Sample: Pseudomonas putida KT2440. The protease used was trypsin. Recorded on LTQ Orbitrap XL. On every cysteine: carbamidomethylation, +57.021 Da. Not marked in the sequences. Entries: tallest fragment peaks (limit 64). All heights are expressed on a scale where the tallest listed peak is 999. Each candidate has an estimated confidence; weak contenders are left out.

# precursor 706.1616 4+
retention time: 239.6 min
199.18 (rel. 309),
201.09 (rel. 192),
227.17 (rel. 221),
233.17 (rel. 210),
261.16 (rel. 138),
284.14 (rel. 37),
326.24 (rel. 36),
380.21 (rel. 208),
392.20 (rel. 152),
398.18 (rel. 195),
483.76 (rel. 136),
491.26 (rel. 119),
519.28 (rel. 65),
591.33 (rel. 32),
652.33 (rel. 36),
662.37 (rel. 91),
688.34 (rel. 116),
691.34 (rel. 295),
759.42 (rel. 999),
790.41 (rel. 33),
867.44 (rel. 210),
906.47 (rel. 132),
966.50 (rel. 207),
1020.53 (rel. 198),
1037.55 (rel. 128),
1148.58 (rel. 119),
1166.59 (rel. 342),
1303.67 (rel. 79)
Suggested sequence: LIVIKQPIGVTAAITPWNFPAAMITR
How sure: high
Modifications: none | Monoisotopic mass: 2820.6088 Da | Precursor mass error: +3.0 ppm | Intensity explained: 48% | Bond coverage: 7 of 25 | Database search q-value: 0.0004 | From protein: Glutarate-semialdehyde dehydrogenase (davD, Q88RC0) | Location: 140-165 | Organism: Pseudomonas putida | Measured neutral mass: 2820.617 Da
Labelled peaks: 199.18: a2, 227.17: b2, 284.14: internal-PW, 326.24: b3, 380.21: y7^2, 398.18: internal-PWN, 591.33: y5, 652.33: y11^2, 662.37: y6, 759.42: y7, 1020.53: y9, 1303.67: y11